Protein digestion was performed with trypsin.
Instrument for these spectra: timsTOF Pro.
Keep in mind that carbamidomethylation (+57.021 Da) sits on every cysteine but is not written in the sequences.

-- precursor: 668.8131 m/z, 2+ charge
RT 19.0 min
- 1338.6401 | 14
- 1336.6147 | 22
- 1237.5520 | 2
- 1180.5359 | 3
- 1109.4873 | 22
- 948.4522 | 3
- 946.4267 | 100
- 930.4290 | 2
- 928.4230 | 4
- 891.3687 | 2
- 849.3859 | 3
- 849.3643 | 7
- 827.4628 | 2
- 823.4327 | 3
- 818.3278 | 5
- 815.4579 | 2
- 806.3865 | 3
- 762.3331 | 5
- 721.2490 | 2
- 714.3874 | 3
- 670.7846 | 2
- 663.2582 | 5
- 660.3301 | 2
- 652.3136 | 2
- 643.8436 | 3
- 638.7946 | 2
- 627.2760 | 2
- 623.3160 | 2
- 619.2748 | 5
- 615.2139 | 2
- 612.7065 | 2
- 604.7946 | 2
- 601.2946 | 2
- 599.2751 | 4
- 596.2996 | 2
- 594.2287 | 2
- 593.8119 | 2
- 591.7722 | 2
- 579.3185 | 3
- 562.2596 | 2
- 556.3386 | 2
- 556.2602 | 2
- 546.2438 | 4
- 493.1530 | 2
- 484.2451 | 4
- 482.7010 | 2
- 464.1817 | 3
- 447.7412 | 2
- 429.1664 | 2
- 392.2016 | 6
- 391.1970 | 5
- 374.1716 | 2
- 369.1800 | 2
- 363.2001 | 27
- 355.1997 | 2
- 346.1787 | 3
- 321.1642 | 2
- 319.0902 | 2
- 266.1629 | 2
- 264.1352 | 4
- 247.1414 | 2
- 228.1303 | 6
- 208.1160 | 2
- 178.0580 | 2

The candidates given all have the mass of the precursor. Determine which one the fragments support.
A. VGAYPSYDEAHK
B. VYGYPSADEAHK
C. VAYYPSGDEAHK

Answer: A
Counting the matched b and y ions gives 11 for A, 4 for B and 4 for C.

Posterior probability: 99%
Peak identities:
* 228.1303 = b3
* 363.2001 = a4
* 391.1970 = b4
* 484.2451 = y4
* 546.2438 = y9-18^2+
* 599.2751 = y5
* 619.2748 = y11^2+
* 663.2582 = internal PSYDEA
* 762.3331 = y6
* 849.3643 = y7
* 928.4230 = y8-18
* 946.4267 = y8
* 1109.4873 = y9
* 1180.5359 = y10
* 1237.5520 = y11
* 1336.6147 = parent